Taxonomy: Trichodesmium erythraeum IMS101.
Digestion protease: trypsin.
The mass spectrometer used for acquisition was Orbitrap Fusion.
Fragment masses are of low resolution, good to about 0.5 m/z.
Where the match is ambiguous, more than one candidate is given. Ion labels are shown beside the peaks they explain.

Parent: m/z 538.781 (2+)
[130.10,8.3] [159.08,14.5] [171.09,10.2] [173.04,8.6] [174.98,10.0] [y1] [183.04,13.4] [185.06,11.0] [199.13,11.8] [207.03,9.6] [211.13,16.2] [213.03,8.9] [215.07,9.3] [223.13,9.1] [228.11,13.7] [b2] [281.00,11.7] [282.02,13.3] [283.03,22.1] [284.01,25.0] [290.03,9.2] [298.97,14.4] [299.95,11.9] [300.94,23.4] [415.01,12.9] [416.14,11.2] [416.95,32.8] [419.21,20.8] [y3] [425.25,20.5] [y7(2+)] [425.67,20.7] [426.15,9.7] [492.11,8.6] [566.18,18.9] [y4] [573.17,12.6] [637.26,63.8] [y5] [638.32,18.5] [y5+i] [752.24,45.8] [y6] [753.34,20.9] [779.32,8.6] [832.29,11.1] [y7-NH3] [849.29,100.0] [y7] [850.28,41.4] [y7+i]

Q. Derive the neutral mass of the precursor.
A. Taking the proton mass 1.00728 off the m/z and then multiplying by 2 gives 1075.547 Da.

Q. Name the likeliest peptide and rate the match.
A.
1) INPDAFLMR (confidence 0.99)

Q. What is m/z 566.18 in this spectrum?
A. The annotation at m/z 566.18 is y4, which stands for the last 4 residues (FLMR), charge 1+.

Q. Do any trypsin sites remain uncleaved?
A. The peptide contains none.